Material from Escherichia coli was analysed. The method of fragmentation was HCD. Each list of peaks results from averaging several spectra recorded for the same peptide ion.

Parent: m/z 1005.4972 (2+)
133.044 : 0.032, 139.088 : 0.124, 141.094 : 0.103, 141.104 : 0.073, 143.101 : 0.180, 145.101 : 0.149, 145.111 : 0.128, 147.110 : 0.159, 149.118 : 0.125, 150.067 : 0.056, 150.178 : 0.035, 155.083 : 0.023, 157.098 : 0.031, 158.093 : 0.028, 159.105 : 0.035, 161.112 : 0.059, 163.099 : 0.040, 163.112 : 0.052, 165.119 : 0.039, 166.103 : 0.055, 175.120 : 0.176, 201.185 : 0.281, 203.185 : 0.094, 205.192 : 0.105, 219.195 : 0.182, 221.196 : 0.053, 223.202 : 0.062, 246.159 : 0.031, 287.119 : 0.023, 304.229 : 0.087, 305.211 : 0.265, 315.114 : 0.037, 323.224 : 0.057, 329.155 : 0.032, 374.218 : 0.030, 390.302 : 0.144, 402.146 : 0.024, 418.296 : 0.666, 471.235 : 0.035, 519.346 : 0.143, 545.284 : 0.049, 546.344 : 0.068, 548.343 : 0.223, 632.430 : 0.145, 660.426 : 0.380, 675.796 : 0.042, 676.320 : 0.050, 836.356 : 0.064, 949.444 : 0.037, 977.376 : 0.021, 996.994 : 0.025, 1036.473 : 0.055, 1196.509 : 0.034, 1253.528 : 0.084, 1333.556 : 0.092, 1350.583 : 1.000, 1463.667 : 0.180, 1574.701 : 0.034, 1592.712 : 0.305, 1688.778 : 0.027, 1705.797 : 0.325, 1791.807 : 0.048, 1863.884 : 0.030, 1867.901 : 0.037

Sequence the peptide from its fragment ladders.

The precursor, m/z 1005.4972 with charge state 2+, has neutral mass 2008.980 Da.

y ions read from the C-terminal end; the starting point is water plus a proton (19.018):
y1 175.120: +156.102 = R
y2 246.159: +71.039 = A
y3 374.218: +128.059 = Q
y5 545.284: +171.066 = a gap, perhaps G + N
y6 676.320: +131.036 = M
y? 836.356: +160.036 = a gap, perhaps C + G
y? 949.444: +113.088 = L/I
y? 1036.473: +87.029 = S
y? 1196.509: +160.036 = a gap, perhaps C + G
y? 1253.528: +57.019 = G
y? 1350.583: +97.055 = P
y? 1463.667: +113.084 = L/I
y? 1592.712: +129.045 = E
Beyond the last y ion, up to the whole peptide (MH+): 417.28 = L/I with the terminal +304.21

b ions: N-terminus first, starting mass one proton (1.007):
b1 418.296: +417.289 = L/I with the terminal +304.21
b3 660.426: +242.130 = a gap, perhaps E + L/I

Partial sequence: [iTRAQ8plex]-LELPG(160.036 Da)SL(160.036 Da)M(171.066 Da)QAR. L is written for L/I.

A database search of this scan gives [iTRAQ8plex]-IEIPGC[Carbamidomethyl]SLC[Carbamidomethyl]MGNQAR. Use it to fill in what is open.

C[Carbamidomethyl] accounts for the 160.036 gap (calc. 160.031).
C[Carbamidomethyl] accounts for the 160.036 gap (calc. 160.031).
GN accounts for the 171.066 gap (calc. 171.064).
Total: 2008.980 Da calculated, 2008.980 Da from the precursor.

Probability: 0.99
Assignments:
| m/z | ion |
|---|---|
| 133.044 | imm C(cam) |
| 155.083 | internal PG |
| 158.093 | y1-NH3 |
| 175.120 | y1 |
| 246.159 | y2 |
| 305.211 | intact tag |
| 315.114 | internal PGC[Carbamidomethyl] |
| 374.218 | y3 |
| 390.302 | a1 |
| 402.146 | internal PGC[Carbamidomethyl]S |
| 418.296 | b1 |
| 471.235 | y4-NH3 |
| 519.346 | a2 |
| 545.284 | y5 |
| 632.430 | a3 |
| 660.426 | b3 |
| 675.796 | y12^2+ |
| 676.320 | y6 |
| 836.356 | y7 |
| 949.444 | y8 |
| 996.994 | precursor-NH3^2+ |
| 1036.473 | y9 |
| 1196.509 | y10 |
| 1253.528 | y11 |
| 1333.556 | y12-NH3 |
| 1350.583 | y12 |
| 1463.667 | y13 |
| 1574.701 | y14-H2O |
| 1592.712 | y14 |